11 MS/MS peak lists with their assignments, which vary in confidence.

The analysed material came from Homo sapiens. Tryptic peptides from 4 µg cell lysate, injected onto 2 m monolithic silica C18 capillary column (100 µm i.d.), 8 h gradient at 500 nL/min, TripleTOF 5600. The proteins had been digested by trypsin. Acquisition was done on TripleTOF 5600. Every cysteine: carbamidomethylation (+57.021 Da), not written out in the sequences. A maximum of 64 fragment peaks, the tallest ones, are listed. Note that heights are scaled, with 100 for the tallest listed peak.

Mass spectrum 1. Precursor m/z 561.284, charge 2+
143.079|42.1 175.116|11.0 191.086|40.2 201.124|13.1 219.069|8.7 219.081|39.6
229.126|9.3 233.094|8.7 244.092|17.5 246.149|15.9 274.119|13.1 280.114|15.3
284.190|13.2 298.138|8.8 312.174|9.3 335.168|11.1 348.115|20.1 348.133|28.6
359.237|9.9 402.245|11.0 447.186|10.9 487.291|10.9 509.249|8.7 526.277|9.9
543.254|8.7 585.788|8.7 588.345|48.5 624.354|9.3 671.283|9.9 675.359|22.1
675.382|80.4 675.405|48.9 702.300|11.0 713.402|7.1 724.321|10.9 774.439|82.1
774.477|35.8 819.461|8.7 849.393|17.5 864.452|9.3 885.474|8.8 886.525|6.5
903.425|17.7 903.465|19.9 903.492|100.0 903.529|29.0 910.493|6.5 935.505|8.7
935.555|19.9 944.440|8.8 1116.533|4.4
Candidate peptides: {"SMEVSTQLAR": "confident, 99%"}
Bond coverage: 7 of 9; Protein match: Structural maintenance of chromosomes protein 3 (SMC3, Q9UQE7); Taxon: Homo sapiens; Observed mass: 1120.553 Da
Identified fragments: 175.116 (y1), 359.237 (y3), 487.291 (y4), 588.345 (y5), 675.382 (y6), 774.439 (y7), 903.492 (y8), 219.081 (b2), 348.115 (b3), 447.186 (b4), 229.126 (y2-NH3), 885.474 (y8-H2O), 509.249 (y9-NH3(2+)), 191.086 (a2)

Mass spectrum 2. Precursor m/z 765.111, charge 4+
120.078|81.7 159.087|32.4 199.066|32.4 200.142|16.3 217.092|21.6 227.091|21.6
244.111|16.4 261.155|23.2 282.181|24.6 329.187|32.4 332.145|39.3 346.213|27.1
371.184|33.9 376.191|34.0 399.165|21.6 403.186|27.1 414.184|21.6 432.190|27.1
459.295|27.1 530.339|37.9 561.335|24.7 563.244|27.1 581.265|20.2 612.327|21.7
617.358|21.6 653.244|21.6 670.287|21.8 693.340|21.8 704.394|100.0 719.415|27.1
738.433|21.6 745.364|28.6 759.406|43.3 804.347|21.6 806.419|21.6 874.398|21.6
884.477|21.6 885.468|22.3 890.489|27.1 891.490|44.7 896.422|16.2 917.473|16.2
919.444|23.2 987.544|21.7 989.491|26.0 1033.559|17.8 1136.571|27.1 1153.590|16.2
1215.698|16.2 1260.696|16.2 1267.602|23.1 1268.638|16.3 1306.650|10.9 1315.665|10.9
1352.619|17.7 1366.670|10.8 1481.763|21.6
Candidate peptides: {"IPFSACLQAFSEPENVDDFWSSALQAK": "probable, 90%"}
Bond coverage: 8 of 26; Protein match: Ubiquitin carboxyl-terminal hydrolase 13 (USP13, Q92995); Taxon: Homo sapiens; Observed mass: 3056.415 Da
Identified fragments: 346.213 (y3), 459.295 (y4), 530.339 (y5), 617.358 (y6), 704.394 (y7), 890.489 (y8), 1267.602 (y11), 1366.670 (y12), 200.142 (y2-H2O), 329.187 (y3-NH3), 432.190 (int. SACL), 120.078 (imm F)

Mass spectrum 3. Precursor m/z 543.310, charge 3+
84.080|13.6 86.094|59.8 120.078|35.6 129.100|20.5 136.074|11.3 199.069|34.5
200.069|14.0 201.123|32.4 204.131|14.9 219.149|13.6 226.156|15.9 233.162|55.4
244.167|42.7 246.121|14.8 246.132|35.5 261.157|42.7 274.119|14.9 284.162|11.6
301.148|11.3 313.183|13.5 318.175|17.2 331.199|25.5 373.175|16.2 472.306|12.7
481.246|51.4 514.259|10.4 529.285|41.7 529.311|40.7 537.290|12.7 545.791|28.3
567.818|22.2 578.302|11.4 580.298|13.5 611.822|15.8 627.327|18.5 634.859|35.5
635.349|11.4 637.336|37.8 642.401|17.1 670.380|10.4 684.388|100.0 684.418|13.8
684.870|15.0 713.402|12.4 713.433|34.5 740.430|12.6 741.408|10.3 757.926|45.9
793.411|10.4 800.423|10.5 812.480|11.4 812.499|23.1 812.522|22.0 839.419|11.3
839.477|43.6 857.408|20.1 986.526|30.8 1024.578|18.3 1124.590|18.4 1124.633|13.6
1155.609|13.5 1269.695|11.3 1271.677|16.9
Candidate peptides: {"IFVLNQLRDPTSPK": "confident, 99%"}
Bond coverage: 8 of 13; Protein match: eIF-2-alpha kinase GCN2 (EIF2AK4, Q9P2K8); Taxon: Homo sapiens; Observed mass: 1626.908 Da
Identified fragments: 244.167 (y2), 331.199 (y3), 800.423 (y7), 1155.609 (y10), 578.302 (y10(2+)), 634.859 (y11(2+)), 684.388 (y12(2+)), 757.926 (y13(2+)), 261.157 (b2), 741.408 (b13(2+)), 226.156 (y2-H2O), 313.183 (y3-H2O), 233.162 (a2), 84.080 (imm K-NH3), 86.094 (imm L/I), 120.078 (imm F)

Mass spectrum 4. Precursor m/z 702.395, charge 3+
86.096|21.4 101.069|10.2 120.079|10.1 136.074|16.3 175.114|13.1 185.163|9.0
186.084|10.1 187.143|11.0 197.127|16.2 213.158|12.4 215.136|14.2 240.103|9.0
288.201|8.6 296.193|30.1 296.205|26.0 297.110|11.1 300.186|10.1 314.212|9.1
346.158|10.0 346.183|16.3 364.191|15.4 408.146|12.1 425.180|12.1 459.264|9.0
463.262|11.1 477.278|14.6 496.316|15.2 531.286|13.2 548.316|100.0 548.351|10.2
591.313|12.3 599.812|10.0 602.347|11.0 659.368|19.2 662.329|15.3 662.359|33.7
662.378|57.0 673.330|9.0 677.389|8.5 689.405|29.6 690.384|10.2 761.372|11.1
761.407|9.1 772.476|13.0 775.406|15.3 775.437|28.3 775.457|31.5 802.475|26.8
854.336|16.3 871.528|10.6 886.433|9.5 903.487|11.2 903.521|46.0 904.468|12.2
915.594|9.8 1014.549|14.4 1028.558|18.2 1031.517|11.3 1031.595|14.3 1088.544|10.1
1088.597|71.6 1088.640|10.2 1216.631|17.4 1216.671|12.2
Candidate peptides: {"ITVLYSLVQGQQLNPYLR": "confident, 99%"}
Bond coverage: 10 of 17; Protein match: Ubiquitin-protein ligase E3A (UBE3A, Q05086); Taxon: Homo sapiens; Observed mass: 2104.163 Da
Identified fragments: 288.201 (y2), 548.316 (y4), 662.359 (y5), 775.437 (y6), 903.521 (y7), 1088.597 (y9), 1216.631 (y10), 215.136 (b2), 314.212 (b3), 677.389 (b6), 531.286 (y4-NH3), 1014.549 (y8-NH3), 197.127 (b2-H2O), 296.193 (b3-H2O), 659.368 (b6-H2O), 871.528 (b8-H2O), 187.143 (a2), 185.163 (int. VL-CO), 213.158 (int. VL), 86.096 (imm L/I), 136.074 (imm Y)

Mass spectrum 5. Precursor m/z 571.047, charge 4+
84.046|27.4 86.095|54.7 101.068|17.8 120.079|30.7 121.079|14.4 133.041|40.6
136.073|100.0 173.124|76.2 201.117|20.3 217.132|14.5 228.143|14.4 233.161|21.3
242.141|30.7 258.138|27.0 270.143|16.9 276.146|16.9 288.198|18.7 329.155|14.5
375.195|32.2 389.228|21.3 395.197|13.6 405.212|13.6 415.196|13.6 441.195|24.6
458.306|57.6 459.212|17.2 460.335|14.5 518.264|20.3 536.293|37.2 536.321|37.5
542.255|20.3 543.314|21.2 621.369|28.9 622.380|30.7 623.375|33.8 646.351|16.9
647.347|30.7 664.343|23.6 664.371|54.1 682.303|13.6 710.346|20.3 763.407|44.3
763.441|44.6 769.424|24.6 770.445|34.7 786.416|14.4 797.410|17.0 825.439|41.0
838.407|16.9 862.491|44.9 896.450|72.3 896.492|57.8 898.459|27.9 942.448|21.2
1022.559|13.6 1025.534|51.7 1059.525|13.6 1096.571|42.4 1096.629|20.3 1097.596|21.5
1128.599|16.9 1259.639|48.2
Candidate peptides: {"SLSVYHPQLAYCVVQFLEK": "probable, 90%"}
Bond coverage: 6 of 18; Observed mass: 2280.159 Da
Identified fragments: 664.371 (y5), 763.441 (y6), 862.491 (y7), 1025.534 (b9), 1096.571 (b10), 1259.639 (b11), 710.346 (b12(2+)), 646.351 (y5-H2O), 647.347 (y5-NH3), 270.143 (b3-H2O), 1059.525 (b18-NH3(2+)), 84.046 (imm E-H2O), 86.095 (imm L/I), 120.079 (imm F), 136.073 (imm Y)

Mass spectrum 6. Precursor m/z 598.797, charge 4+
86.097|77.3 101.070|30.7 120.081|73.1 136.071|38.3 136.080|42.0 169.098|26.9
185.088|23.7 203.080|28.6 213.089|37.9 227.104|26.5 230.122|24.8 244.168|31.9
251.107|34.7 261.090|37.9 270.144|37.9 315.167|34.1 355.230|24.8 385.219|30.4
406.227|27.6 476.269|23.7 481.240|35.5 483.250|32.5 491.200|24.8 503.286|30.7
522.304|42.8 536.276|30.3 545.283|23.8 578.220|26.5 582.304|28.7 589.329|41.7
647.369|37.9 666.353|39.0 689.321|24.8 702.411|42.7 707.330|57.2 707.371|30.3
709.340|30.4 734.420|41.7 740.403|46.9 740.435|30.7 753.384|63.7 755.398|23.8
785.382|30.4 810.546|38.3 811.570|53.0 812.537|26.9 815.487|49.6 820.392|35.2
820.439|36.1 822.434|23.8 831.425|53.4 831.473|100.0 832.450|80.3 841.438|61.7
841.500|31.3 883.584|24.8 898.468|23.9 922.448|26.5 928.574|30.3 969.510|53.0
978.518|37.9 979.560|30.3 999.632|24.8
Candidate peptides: {"TPQGPPEIYSDTQFPSLQSTAK": "probable, 90%"}
Bond coverage: 5 of 21; Protein match: Protein CDV3 homolog (CDV3, Q9UKY7); Taxon: Homo sapiens; Observed mass: 2391.159 Da
Identified fragments: 406.227 (y4), 647.369 (y6), 978.518 (y9), 481.240 (b5), 707.330 (b7), 545.283 (y10-NH3(2+)), 689.321 (b7-H2O), 86.097 (imm L/I), 101.070 (imm Q), 120.081 (imm F)

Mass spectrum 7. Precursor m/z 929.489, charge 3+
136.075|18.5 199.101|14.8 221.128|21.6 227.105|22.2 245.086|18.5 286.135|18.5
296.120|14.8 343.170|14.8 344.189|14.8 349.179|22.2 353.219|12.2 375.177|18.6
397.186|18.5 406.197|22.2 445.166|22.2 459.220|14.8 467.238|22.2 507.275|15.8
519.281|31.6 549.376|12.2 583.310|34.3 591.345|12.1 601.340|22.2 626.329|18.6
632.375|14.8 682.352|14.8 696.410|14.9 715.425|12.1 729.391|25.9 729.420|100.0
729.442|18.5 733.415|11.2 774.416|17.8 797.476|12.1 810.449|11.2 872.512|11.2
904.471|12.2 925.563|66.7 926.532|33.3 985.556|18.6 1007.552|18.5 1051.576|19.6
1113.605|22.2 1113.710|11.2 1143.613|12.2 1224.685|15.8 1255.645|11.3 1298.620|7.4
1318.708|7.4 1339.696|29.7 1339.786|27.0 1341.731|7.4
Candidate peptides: {"TFLGSILTAVADEEPESTPVPLLGSDK": "possible, 60%"}
Observed mass: 2785.445 Da
Identified fragments: 349.179 (y3), 406.197 (y4), 519.281 (y5), 632.375 (y6), 729.420 (y7), 1113.605 (y11), 1339.696 (y13), 1318.708 (b13), 601.340 (b6-H2O), 985.556 (b10-H2O), 221.128 (a2), 583.310 (int. PLLGSD)

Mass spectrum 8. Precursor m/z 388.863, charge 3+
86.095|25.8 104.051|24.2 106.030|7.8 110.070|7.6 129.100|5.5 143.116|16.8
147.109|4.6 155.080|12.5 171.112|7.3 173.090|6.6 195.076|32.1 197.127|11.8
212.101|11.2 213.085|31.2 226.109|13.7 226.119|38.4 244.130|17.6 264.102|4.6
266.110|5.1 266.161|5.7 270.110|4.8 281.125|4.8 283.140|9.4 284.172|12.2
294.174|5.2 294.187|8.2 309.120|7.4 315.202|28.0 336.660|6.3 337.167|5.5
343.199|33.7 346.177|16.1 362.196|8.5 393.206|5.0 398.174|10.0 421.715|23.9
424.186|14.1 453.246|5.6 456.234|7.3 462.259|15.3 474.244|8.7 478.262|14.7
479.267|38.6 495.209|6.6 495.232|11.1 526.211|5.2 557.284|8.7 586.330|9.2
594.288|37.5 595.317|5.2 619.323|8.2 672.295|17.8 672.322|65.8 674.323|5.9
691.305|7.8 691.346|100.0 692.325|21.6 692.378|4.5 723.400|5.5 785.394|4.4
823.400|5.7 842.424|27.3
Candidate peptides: {"ATAVMPDGQFK": "confident, 99%"}
Bond coverage: 7 of 10; Protein match: Peroxiredoxin-1 (PRDX1, Q06830); Taxon: Homo sapiens; Observed mass: 1163.567 Da
Identified fragments: 294.187 (y2), 479.267 (y4), 594.288 (y5), 691.346 (y6), 346.177 (y6(2+)), 173.090 (b2), 244.130 (b3), 343.199 (b4), 474.244 (b5), 674.323 (y6-NH3), 337.167 (y6-H2O(2+)), 155.080 (b2-H2O), 226.119 (b3-H2O), 456.234 (b5-H2O), 315.202 (a4), 270.110 (int. PDG), 104.051 (imm M)

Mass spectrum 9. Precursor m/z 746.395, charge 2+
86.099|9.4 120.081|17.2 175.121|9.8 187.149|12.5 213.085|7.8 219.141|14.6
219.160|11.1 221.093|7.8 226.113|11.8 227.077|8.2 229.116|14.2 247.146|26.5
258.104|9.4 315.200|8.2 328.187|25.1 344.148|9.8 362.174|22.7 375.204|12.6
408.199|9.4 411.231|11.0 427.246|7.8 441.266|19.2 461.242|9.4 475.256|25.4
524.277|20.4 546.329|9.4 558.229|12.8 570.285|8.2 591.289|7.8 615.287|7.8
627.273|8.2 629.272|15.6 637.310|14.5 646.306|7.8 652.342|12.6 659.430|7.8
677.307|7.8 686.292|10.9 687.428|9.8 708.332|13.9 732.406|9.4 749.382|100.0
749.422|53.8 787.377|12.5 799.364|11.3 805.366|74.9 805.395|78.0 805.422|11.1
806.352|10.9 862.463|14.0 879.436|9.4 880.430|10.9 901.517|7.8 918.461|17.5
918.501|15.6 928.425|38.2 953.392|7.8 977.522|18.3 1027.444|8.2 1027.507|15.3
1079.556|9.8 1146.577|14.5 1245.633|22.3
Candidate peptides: {"VFVDLLPATQCTK": "confident, 99%"}
Bond coverage: 8 of 12; Protein match: N-alpha-acetyltransferase 25, NatB auxiliary subunit (NAA25, Q14CX7); Taxon: Homo sapiens; Observed mass: 1490.775 Da
Identified fragments: 408.199 (y3), 637.310 (y5), 708.332 (y6), 805.395 (y7), 918.461 (y8), 1146.577 (y10), 1245.633 (y11), 247.146 (b2), 461.242 (b4), 787.377 (y7-H2O), 328.187 (int. VDL), 362.174 (int. FVD), 475.256 (int. FVDL), 86.099 (imm L/I), 120.081 (imm F)

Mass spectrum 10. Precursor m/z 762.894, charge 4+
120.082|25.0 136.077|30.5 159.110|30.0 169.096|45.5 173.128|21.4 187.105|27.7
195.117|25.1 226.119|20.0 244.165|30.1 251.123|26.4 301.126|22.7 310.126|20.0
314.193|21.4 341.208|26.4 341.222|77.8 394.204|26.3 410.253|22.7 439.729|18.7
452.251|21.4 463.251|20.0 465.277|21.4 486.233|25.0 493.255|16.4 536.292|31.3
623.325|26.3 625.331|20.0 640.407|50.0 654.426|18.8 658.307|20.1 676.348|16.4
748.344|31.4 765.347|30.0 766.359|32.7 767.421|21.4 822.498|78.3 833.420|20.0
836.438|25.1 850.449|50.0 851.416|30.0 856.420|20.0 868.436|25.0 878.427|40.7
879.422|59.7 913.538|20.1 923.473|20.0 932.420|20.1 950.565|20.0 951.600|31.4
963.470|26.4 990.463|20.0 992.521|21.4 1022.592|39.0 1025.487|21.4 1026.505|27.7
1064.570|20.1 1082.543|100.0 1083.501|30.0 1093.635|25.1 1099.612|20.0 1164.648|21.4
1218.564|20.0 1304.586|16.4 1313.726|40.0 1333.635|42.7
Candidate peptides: {"RPSYSSSLFGYSPAAATAAAAAGAPALLSPPK": "probable, 90%"}
Bond coverage: 9 of 31; Protein match: AT-rich interactive domain-containing protein 3B (ARID3B, Q8IVW6); Taxon: Homo sapiens; Observed mass: 3047.547 Da
Identified fragments: 244.165 (y2), 341.222 (y3), 654.426 (y6), 822.498 (y8), 950.565 (y10), 765.347 (b7), 878.427 (b8), 439.729 (b8(2+)), 1025.487 (b9), 1082.543 (b10), 658.307 (b12-NH3(2+)), 226.119 (int. GAP), 120.082 (imm F), 136.077 (imm Y)

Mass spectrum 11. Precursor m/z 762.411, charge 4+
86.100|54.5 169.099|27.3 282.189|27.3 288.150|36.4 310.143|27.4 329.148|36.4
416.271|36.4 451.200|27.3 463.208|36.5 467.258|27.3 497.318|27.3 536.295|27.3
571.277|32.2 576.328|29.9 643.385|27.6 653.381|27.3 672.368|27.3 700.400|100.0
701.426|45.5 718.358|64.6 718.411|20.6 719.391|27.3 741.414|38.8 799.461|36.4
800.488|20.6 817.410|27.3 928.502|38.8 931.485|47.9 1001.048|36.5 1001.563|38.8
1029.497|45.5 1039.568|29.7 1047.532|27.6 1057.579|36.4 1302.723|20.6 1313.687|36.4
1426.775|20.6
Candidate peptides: {"HPALPAMVNDPPVPALLWAQEVGQVLAGR": "probable, 90%"}
Bond coverage: 9 of 28; Protein match: Isoform 3 of Seipin (BSCL2, Q96G97-4); Taxon: Homo sapiens; Observed mass: 3045.615 Da
Identified fragments: 643.385 (y6), 700.400 (y7), 799.461 (y8), 928.502 (y9), 1313.687 (y12), 1426.775 (y13), 1001.048 (y19(2+)), 718.358 (b7), 931.485 (b9), 1039.568 (y10-NH3), 288.150 (b3-H2O), 1029.497 (b10-NH3)